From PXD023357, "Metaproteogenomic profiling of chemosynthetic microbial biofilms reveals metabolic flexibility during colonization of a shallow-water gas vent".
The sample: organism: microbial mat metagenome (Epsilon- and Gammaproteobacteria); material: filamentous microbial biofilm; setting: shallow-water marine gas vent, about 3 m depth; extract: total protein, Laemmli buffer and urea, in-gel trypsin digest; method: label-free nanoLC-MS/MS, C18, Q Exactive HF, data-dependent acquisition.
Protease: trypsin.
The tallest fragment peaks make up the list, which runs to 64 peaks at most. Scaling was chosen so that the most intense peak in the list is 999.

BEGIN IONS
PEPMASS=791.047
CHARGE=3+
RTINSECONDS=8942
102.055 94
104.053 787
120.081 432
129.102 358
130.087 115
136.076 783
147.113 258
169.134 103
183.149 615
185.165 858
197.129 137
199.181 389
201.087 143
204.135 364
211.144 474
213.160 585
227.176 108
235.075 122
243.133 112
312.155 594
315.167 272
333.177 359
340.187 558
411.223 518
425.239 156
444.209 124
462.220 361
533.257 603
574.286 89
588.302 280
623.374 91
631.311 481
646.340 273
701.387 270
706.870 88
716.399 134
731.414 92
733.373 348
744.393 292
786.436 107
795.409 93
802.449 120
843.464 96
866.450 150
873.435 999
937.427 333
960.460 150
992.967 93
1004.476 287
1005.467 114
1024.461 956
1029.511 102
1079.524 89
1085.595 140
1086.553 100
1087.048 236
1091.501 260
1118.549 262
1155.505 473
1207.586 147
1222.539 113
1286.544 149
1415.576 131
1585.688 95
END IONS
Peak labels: y1 +K (147.113), y2 +G (204.135), y3 +E (333.177), y4 +E (462.220), y5 +A (533.257), y6 +L (646.340), y7 +S (733.373), y9 +M[+15.9949]G (937.427), y10 +S (1024.461), y11 +M (1155.505), y12 +M (1286.544), y13 +E (1415.576), y15 +GI (1585.688), b2 +VL (213.160), b6 (623.374), b7 +Y (786.436), b8 +G (843.464), b10 +IE (1085.595), y1-H2O (129.102), y1-NH3 (130.087), y3-H2O (315.167), y4-H2O (444.209), y9-CH4SO (873.435), y10-CH4SO (960.460), y11-CH4SO (1091.501), y12-CH4SO (1222.539), a2 (185.165), internal-LP-CO (183.149), internal-EA (201.087), internal-LP (211.144), internal-SM[+15.9949] (235.075), internal-IE (243.133), internal-PIE (340.187), internal-PIEA (411.223), internal-PIEAY (574.286), internal-PIEAYG (631.311), immonium E (102.055), immonium M (104.053), immonium Y (136.076)
Best match: VLPIEAYGIEMMSM[+15.9949]GSLAEEGK
Confidence: 99%
Modifications: oxidation on M14; Chemical formula: C102H167N23O35S3; Theoretical neutral mass: 2370.1157 Da; Explained intensity: 74%; Bond coverage: 16 of 21; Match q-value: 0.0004; Order not fixed by the main ion series: V1-L2, P3-A6, M14-G15